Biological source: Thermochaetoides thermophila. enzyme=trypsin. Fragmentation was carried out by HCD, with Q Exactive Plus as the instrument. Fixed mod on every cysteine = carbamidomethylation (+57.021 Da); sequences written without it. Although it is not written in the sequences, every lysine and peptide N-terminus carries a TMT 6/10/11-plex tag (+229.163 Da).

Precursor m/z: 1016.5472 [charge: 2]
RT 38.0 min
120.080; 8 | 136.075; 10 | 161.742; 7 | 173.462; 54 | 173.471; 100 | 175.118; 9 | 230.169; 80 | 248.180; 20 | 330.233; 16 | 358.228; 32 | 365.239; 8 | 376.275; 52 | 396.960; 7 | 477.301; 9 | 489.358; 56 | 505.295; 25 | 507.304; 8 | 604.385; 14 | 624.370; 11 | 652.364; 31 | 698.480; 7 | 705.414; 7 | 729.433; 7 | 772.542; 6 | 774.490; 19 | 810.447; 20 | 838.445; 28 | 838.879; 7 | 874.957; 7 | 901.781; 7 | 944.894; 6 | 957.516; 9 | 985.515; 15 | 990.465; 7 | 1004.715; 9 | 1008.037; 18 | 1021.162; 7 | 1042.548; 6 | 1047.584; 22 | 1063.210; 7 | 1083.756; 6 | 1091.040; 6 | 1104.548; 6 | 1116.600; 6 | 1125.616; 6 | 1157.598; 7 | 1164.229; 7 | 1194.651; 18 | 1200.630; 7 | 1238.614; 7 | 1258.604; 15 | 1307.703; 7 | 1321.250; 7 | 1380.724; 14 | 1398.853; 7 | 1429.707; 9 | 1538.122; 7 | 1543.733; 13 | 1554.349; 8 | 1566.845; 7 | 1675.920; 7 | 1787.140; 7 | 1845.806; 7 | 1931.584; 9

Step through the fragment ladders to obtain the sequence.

Taking the precursor at m/z 1016.5472 with its charge of 2+, we get a neutral mass of 2031.080 Da.

The y-ion series, read from the C-terminus, with a start of 19.018 (water plus a proton):
y1 376.275: +357.257 = K(+229.16)
y2 489.358: +113.083 = L/I
y3 604.385: +115.027 = D
y5 774.490: +170.105 = a gap (could be A + V, or G + L/I, in either order)
y? 1047.584: +273.094 = a gap (could be S + W, in either order)
y? 1194.651: +147.067 = F
y? 1380.724: +186.073 = W
What remains between the final y ion and the whole peptide (MH+)? 651.36 = a stretch of undetermined residues

b ladder (N-terminus first), start = proton (1.007):
b1 358.228: +357.221 = Q with the terminal +229.16
b2 505.295: +147.067 = F
b3 652.364: +147.069 = F
b4 838.445: +186.081 = W
b5 985.515: +147.070 = F
b? 1258.604: +273.089 = a stretch of undetermined residues
b? 1543.733: +285.129 = a gap (could be E + R, or V + W, in either order)
Delta mass, final b ion to full peptide (MH+ minus water): 470.34 = a gap (could be K(+229.16) + L/I, in either order)

These singly charged ions give only part of the sequence: QFFWF[273.089 Da][170.105 Da]DLK. Each L may be isoleucine.

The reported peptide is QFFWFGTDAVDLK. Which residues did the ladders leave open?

273.089: GTD, 273.096 by calculation
170.105: AV, 170.106 by calculation
Its calculated mass is 2031.087 Da, and the precursor gives 2031.080.

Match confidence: 0.99
Fragment ions: {"120.080": "Imm-F", "230.169": "cleaved tag", "330.233": "a1", "358.228": "b1", "376.275": "y1", "477.301": "a2", "489.358": "y2", "505.295": "b2", "604.385": "y3", "624.370": "a3", "652.364": "b3", "774.490": "y5", "810.447": "a4", "838.445": "b4", "957.516": "a5", "985.515": "b5", "1008.037": "precursor-17(2+)", "1047.584": "y8", "1194.651": "y9", "1258.604": "b8", "1380.724": "y10", "1543.733": "b11"}